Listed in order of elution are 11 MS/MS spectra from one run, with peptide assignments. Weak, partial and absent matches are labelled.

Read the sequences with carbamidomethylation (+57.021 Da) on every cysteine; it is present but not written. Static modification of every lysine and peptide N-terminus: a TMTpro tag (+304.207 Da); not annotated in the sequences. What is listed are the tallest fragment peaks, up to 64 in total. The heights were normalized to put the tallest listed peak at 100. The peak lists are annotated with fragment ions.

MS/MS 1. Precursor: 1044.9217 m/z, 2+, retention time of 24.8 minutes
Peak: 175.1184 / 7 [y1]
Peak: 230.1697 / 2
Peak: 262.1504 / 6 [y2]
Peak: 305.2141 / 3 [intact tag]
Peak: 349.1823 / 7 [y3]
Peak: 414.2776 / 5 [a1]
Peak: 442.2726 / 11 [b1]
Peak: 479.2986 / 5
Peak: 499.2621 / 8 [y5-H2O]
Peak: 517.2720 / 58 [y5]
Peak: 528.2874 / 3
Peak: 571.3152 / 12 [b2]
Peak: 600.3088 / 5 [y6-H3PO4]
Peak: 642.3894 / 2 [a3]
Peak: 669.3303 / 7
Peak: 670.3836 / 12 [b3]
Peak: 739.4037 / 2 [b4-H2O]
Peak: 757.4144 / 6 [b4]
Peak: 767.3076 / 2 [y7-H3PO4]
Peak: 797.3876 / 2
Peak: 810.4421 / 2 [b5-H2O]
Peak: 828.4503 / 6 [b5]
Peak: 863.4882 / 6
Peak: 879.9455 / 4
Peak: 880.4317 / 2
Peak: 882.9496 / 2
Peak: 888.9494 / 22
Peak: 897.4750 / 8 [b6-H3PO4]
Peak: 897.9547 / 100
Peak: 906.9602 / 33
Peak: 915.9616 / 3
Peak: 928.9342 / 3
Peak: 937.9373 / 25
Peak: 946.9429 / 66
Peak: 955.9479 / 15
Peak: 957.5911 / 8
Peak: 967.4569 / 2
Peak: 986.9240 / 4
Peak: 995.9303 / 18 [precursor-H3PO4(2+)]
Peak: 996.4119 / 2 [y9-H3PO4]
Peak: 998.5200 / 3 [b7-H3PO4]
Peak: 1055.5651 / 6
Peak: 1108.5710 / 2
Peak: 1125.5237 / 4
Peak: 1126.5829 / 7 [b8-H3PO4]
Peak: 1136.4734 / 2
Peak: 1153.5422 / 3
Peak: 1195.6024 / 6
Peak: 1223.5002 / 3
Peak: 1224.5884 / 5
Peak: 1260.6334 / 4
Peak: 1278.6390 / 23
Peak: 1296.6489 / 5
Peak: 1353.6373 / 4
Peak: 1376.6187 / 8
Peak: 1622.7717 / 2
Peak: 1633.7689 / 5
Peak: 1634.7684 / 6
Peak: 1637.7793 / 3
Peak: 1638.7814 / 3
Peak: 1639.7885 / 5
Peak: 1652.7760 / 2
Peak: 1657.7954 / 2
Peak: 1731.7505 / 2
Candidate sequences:
- HEVSAS[+79.9663]TQS[+79.9663]T[+79.9663]PASSR - 98%

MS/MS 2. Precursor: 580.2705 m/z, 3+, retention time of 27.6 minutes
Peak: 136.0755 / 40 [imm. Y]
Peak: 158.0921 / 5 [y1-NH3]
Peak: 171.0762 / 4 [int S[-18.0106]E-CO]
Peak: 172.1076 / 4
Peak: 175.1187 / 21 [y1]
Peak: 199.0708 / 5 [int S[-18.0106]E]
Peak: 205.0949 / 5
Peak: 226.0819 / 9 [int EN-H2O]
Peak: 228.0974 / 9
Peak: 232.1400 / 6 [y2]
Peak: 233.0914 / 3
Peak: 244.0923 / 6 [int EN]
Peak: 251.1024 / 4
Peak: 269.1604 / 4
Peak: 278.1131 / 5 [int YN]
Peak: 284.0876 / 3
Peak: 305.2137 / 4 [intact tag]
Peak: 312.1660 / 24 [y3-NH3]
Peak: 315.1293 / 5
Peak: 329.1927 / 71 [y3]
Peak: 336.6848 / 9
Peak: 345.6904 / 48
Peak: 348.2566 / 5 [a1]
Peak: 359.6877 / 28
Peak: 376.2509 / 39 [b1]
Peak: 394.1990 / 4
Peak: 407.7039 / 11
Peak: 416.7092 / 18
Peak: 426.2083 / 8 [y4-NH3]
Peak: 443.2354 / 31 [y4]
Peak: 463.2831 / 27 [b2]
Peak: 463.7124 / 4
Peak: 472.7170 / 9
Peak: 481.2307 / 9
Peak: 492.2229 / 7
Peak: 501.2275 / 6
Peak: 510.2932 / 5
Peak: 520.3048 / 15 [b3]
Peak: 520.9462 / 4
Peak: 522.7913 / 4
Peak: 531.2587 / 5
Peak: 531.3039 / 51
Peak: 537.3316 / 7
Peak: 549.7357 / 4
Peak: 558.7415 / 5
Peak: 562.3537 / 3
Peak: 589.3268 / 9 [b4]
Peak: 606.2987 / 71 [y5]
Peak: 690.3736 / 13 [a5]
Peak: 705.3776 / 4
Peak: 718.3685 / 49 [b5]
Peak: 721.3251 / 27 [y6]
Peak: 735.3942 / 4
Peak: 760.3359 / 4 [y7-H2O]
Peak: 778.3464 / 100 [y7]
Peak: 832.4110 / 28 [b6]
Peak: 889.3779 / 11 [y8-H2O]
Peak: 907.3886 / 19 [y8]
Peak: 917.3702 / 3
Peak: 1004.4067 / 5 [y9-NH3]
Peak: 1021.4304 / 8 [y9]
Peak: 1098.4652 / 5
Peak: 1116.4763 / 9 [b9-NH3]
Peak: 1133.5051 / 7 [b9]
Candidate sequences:
- ASGS[-18.0106]ENEGDYNPGR - 85%

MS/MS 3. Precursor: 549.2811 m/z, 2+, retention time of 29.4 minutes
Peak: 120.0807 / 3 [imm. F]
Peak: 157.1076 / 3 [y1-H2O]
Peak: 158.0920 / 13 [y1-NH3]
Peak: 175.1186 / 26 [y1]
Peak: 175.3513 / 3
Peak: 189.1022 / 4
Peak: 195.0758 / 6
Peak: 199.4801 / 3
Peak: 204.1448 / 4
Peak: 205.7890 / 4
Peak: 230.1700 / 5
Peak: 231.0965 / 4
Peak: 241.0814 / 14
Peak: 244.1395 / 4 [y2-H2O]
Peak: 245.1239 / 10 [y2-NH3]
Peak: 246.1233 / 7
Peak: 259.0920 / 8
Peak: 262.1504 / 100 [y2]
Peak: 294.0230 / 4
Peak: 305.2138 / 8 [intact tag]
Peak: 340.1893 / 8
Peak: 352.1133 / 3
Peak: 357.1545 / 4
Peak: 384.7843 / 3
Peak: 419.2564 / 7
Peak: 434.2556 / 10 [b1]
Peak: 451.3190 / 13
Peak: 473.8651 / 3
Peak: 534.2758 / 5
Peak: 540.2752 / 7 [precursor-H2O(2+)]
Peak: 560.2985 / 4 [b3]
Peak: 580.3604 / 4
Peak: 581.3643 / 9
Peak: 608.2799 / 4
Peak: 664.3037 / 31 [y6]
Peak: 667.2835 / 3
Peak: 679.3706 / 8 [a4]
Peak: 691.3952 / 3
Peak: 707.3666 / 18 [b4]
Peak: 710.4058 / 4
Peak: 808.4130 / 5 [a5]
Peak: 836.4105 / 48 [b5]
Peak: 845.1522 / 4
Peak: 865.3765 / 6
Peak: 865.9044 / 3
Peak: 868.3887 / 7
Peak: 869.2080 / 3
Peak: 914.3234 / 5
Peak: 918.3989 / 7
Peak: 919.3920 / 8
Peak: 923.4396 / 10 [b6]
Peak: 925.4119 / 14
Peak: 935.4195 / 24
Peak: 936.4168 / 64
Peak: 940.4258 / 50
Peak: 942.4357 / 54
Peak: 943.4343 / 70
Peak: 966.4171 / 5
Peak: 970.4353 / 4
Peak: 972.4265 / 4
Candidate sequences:
- EGS[-18.0106]FESR - 85%

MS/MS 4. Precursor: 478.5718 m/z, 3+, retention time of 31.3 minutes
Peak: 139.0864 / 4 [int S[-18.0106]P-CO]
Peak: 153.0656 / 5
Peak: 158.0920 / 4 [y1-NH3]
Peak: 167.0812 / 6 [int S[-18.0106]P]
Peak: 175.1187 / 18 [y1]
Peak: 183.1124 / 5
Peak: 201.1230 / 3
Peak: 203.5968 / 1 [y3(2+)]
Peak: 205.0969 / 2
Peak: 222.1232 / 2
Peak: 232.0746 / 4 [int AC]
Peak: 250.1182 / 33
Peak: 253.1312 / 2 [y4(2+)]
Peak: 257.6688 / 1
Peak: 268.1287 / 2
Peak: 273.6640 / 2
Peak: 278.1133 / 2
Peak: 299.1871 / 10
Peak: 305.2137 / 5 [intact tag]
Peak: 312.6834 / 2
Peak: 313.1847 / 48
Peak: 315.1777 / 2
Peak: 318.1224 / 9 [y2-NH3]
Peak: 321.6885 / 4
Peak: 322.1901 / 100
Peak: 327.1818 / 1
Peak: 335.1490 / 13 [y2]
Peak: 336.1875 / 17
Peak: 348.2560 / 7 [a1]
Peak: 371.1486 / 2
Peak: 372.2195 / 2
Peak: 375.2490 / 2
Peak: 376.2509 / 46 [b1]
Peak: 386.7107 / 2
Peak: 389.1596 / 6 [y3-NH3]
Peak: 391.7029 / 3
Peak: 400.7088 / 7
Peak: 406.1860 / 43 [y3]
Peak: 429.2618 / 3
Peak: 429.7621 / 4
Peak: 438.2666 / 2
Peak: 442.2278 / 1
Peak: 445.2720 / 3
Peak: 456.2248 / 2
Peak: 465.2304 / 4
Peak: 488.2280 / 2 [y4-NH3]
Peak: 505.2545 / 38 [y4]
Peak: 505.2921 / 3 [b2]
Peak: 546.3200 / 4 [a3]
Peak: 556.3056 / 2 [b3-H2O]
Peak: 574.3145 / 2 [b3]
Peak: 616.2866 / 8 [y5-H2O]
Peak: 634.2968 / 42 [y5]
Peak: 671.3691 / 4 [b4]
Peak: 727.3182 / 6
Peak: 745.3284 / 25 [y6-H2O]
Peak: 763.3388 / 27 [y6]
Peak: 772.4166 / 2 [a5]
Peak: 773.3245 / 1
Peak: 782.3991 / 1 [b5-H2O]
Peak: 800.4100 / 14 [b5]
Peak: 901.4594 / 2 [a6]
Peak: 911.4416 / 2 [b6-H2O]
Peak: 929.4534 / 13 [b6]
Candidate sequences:
- AES[-18.0106]PEEVACR - 90%

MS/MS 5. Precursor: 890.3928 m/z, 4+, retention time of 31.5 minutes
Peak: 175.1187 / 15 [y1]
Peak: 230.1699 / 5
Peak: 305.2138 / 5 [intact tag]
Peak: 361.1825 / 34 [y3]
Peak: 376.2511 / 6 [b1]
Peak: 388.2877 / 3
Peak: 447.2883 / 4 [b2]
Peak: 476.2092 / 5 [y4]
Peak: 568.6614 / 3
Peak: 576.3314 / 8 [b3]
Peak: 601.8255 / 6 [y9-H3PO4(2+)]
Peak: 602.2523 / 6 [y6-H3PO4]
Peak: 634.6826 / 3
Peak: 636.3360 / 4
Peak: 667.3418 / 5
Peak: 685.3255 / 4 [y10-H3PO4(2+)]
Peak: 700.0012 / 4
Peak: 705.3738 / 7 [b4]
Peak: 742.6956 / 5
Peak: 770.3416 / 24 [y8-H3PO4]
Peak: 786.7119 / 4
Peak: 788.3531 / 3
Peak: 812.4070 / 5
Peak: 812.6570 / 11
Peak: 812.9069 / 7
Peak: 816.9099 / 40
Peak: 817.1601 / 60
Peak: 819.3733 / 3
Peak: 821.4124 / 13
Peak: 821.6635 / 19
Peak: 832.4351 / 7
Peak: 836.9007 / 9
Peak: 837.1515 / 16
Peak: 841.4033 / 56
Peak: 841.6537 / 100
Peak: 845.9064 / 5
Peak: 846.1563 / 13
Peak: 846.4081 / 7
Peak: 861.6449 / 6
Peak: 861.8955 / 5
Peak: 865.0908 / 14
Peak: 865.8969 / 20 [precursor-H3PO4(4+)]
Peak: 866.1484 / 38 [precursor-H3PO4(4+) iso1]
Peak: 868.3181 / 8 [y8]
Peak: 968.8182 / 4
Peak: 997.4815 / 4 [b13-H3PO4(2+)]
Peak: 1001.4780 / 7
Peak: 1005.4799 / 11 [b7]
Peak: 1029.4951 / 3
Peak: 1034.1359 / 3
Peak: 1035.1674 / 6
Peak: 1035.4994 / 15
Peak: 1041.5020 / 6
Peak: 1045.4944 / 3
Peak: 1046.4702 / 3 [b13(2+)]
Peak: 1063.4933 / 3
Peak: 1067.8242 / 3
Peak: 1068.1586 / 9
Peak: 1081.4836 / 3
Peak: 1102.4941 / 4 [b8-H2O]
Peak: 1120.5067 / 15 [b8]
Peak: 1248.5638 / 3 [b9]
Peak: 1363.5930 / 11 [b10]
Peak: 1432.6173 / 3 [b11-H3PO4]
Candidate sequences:
- AAEEQGDDQDS[+79.9663]EKS[+79.9663]KPAGS[+79.9663]DGER - 98%

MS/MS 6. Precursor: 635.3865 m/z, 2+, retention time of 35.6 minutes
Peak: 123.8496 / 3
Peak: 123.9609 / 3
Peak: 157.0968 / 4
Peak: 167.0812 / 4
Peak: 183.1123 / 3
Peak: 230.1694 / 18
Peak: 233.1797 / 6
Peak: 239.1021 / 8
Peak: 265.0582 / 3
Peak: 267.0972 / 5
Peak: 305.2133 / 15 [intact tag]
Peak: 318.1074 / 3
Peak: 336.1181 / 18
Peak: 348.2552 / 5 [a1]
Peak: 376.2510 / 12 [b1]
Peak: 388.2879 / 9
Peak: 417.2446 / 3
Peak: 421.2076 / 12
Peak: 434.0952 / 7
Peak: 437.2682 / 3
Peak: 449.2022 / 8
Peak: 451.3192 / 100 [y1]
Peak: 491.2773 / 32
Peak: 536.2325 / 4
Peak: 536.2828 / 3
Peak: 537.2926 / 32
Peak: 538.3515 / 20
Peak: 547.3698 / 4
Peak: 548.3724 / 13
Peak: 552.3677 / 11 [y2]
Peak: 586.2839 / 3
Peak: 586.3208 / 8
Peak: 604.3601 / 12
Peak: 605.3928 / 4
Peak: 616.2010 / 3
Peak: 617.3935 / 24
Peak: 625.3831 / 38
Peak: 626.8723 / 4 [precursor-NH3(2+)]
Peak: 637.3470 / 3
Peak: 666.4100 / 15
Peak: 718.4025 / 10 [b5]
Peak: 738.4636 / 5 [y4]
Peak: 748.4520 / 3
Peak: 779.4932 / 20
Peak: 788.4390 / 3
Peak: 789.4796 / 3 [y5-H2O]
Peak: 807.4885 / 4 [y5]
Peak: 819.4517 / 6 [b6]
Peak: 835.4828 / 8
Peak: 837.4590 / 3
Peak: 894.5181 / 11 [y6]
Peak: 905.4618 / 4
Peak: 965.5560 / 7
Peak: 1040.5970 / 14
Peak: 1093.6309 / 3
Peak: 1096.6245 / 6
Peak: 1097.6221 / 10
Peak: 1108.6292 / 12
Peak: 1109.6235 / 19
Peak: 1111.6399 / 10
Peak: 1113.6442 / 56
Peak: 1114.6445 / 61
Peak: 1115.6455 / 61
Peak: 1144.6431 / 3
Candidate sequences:
- ASS[-18.0106]VSTK - 75%
- ASSVS[-18.0106]TK - 5%

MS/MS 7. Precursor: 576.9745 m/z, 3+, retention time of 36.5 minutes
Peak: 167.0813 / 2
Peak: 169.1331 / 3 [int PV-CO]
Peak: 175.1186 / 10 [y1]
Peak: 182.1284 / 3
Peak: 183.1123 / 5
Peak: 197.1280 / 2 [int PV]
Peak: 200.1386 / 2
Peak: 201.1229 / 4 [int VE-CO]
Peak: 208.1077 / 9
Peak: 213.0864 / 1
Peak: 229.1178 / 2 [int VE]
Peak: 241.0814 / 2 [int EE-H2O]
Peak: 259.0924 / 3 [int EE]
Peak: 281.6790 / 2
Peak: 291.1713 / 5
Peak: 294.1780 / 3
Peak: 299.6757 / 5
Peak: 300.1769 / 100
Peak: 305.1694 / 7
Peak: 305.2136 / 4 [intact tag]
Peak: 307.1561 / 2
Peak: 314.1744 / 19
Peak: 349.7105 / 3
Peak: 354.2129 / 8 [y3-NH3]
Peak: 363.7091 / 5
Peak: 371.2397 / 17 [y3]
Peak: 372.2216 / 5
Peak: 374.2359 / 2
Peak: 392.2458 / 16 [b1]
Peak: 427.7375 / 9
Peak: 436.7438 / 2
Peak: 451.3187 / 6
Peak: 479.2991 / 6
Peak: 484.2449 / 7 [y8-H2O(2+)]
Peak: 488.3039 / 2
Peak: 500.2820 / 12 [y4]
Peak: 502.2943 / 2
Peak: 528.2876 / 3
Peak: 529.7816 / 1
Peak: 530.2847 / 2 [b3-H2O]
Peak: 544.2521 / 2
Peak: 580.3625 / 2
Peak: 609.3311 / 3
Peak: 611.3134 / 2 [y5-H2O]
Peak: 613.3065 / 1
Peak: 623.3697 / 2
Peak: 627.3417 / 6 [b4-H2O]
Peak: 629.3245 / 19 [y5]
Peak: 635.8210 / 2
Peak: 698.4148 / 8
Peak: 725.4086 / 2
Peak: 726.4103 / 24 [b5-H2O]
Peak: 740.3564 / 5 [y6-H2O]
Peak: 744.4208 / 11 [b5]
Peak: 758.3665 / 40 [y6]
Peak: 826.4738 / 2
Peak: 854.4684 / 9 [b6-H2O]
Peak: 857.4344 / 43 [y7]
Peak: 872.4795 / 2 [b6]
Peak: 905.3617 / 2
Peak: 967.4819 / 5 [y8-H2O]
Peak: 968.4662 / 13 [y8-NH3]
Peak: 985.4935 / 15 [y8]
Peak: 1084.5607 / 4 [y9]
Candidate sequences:
- SS[-18.0106]SPVQVEEEPVR - 40%
- SSS[-18.0106]PVQVEEEPVR - 40%

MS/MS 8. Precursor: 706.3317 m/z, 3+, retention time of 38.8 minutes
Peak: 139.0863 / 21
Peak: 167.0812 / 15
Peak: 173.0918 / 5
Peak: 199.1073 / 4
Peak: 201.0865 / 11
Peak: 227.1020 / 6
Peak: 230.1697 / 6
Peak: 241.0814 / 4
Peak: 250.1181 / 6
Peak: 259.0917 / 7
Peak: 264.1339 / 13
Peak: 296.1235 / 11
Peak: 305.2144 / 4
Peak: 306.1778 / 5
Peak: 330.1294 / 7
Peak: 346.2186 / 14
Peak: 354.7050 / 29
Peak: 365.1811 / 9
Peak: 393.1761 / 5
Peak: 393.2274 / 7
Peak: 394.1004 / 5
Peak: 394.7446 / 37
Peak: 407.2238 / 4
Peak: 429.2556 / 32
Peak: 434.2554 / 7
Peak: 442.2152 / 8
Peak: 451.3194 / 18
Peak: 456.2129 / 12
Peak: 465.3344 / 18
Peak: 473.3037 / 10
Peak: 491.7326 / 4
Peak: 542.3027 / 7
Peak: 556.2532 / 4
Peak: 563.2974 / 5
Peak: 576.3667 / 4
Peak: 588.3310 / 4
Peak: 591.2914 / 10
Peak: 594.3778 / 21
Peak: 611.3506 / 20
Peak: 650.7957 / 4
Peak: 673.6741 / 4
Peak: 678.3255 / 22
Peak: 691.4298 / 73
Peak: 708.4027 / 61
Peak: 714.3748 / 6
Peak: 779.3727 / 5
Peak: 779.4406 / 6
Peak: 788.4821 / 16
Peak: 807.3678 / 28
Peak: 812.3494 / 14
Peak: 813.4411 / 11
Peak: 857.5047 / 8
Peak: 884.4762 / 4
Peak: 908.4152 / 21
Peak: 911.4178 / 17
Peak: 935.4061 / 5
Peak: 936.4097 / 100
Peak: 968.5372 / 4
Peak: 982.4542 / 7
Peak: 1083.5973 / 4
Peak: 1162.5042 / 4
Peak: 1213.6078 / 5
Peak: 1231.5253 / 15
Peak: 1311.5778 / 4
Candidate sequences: not identified

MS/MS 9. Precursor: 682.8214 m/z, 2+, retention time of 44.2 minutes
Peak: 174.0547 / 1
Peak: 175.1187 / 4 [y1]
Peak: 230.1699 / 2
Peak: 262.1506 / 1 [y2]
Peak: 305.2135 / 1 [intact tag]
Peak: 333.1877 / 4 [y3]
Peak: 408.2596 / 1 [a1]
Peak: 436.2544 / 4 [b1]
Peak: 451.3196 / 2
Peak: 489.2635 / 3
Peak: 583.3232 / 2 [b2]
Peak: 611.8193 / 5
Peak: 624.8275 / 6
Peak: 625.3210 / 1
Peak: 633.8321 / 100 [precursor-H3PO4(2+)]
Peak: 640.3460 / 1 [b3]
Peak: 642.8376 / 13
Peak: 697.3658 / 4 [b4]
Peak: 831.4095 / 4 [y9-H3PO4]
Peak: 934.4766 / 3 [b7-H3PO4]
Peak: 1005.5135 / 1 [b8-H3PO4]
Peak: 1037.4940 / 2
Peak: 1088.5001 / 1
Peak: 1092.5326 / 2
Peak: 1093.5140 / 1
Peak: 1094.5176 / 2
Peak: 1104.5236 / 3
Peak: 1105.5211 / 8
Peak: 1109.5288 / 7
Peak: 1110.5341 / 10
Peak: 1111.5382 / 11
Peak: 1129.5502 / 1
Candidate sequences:
- MFGGPGT[+79.9663]ASR - 99%

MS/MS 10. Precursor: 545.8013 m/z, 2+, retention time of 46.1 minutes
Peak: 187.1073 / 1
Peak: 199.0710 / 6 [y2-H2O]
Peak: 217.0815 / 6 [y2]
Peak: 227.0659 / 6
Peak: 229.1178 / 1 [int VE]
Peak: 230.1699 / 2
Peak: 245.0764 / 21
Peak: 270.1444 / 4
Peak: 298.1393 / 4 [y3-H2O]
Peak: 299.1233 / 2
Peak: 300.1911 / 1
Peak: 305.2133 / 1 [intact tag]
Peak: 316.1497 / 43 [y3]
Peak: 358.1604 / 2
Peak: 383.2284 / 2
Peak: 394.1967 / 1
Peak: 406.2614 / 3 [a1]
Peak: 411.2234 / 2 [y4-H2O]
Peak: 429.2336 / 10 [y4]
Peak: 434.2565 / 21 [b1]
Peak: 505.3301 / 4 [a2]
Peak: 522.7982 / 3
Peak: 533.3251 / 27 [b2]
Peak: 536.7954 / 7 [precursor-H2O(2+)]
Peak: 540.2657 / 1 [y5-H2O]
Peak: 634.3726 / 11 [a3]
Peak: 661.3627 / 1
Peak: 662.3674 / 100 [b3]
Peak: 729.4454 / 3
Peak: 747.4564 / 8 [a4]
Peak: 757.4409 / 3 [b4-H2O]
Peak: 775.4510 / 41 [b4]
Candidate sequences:
- EVELVS[-18.0106]E - 85%

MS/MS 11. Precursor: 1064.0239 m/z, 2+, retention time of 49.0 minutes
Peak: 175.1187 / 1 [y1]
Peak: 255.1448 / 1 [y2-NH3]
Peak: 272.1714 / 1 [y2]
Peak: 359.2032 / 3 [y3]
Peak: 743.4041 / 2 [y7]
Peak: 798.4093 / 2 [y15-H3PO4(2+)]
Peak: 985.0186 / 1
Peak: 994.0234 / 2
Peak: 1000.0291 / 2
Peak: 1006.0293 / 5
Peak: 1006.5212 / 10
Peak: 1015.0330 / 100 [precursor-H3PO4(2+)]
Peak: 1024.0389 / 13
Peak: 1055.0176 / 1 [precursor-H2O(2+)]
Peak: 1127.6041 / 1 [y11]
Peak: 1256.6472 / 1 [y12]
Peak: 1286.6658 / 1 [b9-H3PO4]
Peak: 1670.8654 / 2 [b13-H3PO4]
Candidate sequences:
- ENS[+79.9663]REALAEAALESPR - 90%

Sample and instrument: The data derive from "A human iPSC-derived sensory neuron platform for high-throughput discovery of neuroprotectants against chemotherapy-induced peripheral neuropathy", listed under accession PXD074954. Source species: Homo sapiens. The study builds a human iPSC-derived sensory neuron model of paclitaxel-induced axon degeneration and screens kinase inhibitors for neuroprotection, identifying STE20 kinases (MAP4K4, MINK1, TNIK) as targets. This dataset holds the 24 high-pH reversed-phase fractions of one TMTpro 18plex phosphoproteome multiplex, in which the compared conditions are mixed within each run. Recorded for this sample: run type: fraction series; extract: Fe-NTA phosphopeptide enrichment; fraction: 17. Enzyme used for proteolysis: trypsin. These are HCD spectra acquired on Orbitrap Ascend.